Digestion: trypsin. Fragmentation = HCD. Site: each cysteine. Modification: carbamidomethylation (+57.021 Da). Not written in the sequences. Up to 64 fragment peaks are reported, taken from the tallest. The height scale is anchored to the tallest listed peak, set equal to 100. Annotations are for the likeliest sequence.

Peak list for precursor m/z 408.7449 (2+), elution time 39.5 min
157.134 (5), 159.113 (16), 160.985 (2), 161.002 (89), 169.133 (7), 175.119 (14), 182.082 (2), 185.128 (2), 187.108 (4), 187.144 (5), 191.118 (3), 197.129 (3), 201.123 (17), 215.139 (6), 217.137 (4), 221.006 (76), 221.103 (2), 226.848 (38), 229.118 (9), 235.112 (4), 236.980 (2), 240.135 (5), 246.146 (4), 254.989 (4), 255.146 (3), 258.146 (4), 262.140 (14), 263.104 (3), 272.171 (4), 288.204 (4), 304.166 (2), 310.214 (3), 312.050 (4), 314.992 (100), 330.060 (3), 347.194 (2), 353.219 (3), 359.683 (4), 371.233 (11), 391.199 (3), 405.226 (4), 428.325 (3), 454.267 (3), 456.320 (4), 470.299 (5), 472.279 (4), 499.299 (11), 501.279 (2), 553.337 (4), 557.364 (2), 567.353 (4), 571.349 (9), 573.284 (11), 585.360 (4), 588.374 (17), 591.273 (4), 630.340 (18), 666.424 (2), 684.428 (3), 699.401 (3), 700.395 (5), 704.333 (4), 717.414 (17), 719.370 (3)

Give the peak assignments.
{"a2": 201.123, "b2": 229.118, "y2": 246.146, "y3": 347.194, "b4": 470.299, "b5-18": 553.337, "b5": 571.349, "y5": 588.374, "b6-18": 666.424, "b6": 684.428, "y6-18": 699.401, "y6-17": 700.395, "y6": 717.414}

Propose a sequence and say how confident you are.
VEKITLN
Est. probability: 95%

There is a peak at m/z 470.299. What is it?
m/z 470.299 = b4; the first 4 residues (VEKI), charge 1+.